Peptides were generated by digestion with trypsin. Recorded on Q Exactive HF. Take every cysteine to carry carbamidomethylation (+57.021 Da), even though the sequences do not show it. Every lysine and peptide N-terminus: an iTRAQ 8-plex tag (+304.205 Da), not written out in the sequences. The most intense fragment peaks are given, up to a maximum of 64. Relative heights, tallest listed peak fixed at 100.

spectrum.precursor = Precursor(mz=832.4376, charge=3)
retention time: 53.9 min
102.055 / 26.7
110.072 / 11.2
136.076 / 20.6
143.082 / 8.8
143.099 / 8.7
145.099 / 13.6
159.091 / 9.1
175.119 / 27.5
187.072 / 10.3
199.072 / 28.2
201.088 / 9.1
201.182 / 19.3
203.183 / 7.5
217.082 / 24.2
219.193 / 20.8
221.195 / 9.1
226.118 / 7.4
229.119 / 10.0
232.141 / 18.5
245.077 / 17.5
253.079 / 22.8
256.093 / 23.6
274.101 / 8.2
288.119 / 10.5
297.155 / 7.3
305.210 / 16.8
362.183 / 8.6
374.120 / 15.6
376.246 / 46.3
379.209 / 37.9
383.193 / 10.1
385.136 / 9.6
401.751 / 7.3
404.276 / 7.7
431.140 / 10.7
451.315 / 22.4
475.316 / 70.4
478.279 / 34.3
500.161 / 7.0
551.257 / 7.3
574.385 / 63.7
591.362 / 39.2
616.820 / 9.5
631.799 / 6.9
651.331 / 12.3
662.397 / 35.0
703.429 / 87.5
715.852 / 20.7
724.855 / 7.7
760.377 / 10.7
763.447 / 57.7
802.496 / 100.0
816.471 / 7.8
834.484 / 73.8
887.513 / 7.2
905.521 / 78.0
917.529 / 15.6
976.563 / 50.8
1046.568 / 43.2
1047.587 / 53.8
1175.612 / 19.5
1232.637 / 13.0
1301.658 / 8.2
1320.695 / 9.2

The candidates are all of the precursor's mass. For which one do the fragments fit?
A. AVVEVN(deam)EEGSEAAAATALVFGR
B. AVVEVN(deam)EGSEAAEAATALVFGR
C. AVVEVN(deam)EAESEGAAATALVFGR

The answer is A, AVVEVN(deam)EEGSEAAAATALVFGR. Per candidate, the matched b and y ions number 21 for A, 16 for B and 17 for C.

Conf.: confident
Explained peaks:
- 175.119: y1
- 232.141: y2
- 379.209: y3
- 478.279: y4
- 591.362: y5
- 662.397: y6
- 763.447: y7
- 834.484: y8
- 905.521: y9
- 976.563: y10
- 1047.587: y11
- 1320.695: y14
- 376.246: b1
- 475.316: b2
- 574.385: b3
- 703.429: b4
- 802.496: b5
- 917.529: b6
- 1046.568: b7
- 1175.612: b8
- 1232.637: b9
- 362.183: y3-NH3
- 816.471: y8-H2O
- 887.513: y9-H2O
- 1301.658: b10-H2O
- 143.082: int. AA
- 187.072: int. EG
- 199.072: int. SE-H2O
- 201.088: int. EA
- 217.082: int. SE
- 229.119: int. VE
- 245.077: int. N(deam)E
- 256.093: int. EGS-H2O
- 274.101: int. EGS
- 288.119: int. SEA
- 374.120: int. N(deam)EE
- 431.140: int. N(deam)EEG
- 102.055: imm E